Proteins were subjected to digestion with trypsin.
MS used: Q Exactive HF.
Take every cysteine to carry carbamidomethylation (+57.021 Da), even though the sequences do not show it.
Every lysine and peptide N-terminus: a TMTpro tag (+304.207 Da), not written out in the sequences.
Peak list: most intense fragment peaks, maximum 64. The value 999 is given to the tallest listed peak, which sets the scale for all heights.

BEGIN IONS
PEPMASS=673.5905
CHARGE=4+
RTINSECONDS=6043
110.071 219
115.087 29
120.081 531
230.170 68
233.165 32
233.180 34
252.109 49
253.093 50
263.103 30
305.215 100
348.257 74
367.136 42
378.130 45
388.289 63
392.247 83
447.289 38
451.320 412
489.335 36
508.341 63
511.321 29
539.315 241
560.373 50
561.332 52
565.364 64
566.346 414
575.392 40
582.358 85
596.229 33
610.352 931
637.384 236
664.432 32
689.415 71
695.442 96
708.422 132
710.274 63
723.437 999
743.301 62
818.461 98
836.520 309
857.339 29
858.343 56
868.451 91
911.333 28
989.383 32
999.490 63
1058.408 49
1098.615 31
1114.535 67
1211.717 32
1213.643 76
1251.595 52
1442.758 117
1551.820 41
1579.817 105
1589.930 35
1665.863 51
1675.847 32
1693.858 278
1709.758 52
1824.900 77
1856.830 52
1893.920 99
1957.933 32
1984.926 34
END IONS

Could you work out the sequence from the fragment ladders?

Converting the precursor at m/z 673.5905 (4+) to neutral mass gives 2690.333 Da.

y ladder (C-terminus first), start = water + proton (19.018):
y1 451.320: +432.302 = K(+304.21)
y2 566.346: +115.026 = D
y3 637.384: +71.038 = A
y4 708.422: +71.038 = A
y5 868.451: +160.029 = C(+57.02)
y6 999.490: +131.039 = M
Difference between MH+ and the last y ion: 1691.85 = an unresolved gap

b series, reading in from the N-terminus, initial value a proton (1.007):
b1 392.247: +391.240 = S with the terminal +304.21
b2 539.315: +147.068 = F
b3 610.352: +71.037 = A
b4 723.437: +113.085 = L/I
b5 836.520: +113.083 = L/I
b7 1098.615: +262.095 = a gap, perhaps D + F, or M + M
b8 1213.643: +115.028 = D

Joining the ladders at b 1213.643 and y 999.490: 479.21 = an unresolved gap

From these steps alone: SFALL<262.095>D<479.21>MCAADK. Leu and Ile weigh the same, so both are written L.

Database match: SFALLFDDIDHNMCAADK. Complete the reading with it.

FD accounts for the 262.095 gap (calc. 262.095).
IDHN accounts for the 479.21 gap (calc. 479.213).
The peptide's calculated mass is 2690.333 Da.

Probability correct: 0.99
Fragment assignments: 110.071 [immonium H], 120.081 [immonium F], 252.109 [int HN], 253.093 [int DH], 263.103 [int FD], 305.215 [cleaved tag], 367.136 [int DHN], 378.130 [int FDD], 392.247 [b1], 451.320 [y1], 511.321 [a2], 539.315 [b2], 566.346 [y2], 582.358 [a3], 610.352 [b3], 637.384 [y3], 695.442 [a4], 708.422 [y4], 723.437 [b4], 836.520 [b5], 868.451 [y5], 999.490 [y6], 1098.615 [b7], 1213.643 [b8]